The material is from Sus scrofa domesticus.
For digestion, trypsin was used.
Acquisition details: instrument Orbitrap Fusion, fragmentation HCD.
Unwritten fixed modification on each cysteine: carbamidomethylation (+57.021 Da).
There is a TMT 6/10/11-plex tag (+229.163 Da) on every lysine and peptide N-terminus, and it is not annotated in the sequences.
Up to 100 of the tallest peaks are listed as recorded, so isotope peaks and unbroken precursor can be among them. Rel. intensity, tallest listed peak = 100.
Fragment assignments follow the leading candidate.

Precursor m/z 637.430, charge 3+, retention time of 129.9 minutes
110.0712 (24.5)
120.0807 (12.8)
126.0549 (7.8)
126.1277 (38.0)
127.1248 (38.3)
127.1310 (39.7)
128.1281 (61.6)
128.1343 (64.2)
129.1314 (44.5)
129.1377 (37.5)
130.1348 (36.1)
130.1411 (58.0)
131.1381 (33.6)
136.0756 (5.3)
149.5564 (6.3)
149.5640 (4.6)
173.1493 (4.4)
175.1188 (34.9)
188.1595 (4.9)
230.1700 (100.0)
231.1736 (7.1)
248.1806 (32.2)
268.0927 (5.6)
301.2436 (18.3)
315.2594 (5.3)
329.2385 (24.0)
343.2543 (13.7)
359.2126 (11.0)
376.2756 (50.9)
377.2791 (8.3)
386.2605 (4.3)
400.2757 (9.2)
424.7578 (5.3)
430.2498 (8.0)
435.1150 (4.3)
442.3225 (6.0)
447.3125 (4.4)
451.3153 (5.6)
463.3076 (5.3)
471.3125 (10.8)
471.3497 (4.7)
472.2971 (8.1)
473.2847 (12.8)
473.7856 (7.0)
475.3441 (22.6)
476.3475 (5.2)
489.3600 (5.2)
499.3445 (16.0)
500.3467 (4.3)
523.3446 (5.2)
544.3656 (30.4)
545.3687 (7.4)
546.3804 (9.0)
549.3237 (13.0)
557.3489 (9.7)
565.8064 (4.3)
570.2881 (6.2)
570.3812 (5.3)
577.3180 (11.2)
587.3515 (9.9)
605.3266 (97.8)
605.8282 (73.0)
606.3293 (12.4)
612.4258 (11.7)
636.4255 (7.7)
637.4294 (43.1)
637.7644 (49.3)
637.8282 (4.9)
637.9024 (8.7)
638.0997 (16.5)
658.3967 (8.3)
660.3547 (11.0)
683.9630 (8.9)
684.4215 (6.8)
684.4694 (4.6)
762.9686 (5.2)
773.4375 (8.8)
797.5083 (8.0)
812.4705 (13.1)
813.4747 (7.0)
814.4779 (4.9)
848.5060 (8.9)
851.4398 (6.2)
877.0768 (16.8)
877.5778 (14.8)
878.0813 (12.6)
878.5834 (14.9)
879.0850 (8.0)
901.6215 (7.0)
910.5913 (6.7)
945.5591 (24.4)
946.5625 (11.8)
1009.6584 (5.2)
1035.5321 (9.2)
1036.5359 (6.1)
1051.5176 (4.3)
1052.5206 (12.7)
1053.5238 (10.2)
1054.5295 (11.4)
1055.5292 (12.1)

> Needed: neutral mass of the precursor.
The neutral mass is 1909.268 Da, from (m/z − 1.00728) × 3.

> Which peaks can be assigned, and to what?
376.2756: y1 +K; 447.3125: y2 +A; 544.3656: y3 +P; 901.6215: y4 +K; 451.3153: y4 2+; 523.3446: y10 3+; 343.2543: b1 +L; 471.3125: b2 +Q; 570.3812: b3 +V; 684.4215: b4 +N; 797.5083: b5 +L; 910.5913: b6 +L; 1009.6584: b7 +V; 683.9630: b8 2+ +K; 315.2594: a1; 637.4294: p 3+; 230.1700: cleaved tag; 126.1277: reporter ion; 127.1248: reporter ion; 127.1310: reporter ion; 128.1281: reporter ion; 128.1343: reporter ion; 129.1314: reporter ion; 129.1377: reporter ion; 130.1348: reporter ion; 130.1411: reporter ion; 131.1381: reporter ion; 231.1736: cleaved tag M+1; 377.2791: y1 M+1; 545.3687: y3 M+1; 637.7644: p 3+ M+1; 638.0997: p 3+ M+2; 684.4694: b8 2+ M+1

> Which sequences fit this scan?
LQVNLLVKPAK (prob. 99%)
Probable second peptide in the scan: VLDTPGPPQNLAVK, charge 3, m/z 636.38; its peaks: 442.3225: b2; 475.3441: y2; 546.3804: y3; 557.3489: b3; 658.3967: b4; 812.4705: b6